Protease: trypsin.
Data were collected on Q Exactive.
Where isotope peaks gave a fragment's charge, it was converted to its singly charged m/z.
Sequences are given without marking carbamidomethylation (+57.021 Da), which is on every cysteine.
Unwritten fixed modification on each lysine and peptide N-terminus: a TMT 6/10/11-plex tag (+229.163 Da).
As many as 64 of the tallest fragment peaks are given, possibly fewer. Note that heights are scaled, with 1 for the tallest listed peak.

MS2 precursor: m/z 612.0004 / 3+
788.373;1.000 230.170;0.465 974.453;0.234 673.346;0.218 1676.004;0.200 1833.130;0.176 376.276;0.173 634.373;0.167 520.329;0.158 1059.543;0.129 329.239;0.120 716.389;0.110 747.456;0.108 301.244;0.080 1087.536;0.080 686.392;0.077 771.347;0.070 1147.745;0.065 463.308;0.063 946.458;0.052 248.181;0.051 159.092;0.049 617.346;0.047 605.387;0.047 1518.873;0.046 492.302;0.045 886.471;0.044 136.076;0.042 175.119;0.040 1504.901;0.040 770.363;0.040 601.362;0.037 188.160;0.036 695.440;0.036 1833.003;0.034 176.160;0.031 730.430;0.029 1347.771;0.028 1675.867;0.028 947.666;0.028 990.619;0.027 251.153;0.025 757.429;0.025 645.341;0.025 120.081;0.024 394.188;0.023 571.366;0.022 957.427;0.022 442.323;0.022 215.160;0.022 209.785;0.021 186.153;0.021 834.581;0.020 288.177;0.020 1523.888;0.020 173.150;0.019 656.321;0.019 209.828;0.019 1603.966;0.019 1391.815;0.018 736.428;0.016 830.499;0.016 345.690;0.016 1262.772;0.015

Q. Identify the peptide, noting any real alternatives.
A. RDGDDWILNGSK (99%)

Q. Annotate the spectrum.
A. 376.28 y_1 +K; 463.31 y_2 +S; 520.33 y_3 +G; 634.37 y_4 +N; 747.46 y_5 +L; 251.15 b_2++ +RD; 673.35 b_4 +GD; 788.37 b_5 +D; 974.45 b_6 +W; 1087.54 b_7 +I; 617.35 y_4-NH3; 730.43 y_5-NH3; 656.32 b_4-NH3; 770.36 b_5-H2O; 771.35 b_5-NH3; 957.43 b_6-NH3; 946.46 a_6; 1059.54 a_7; 159.09 imm. W; 230.17 whole tag

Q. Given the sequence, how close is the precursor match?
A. Computed m/z 612.0002, giving +0.4 ppm error.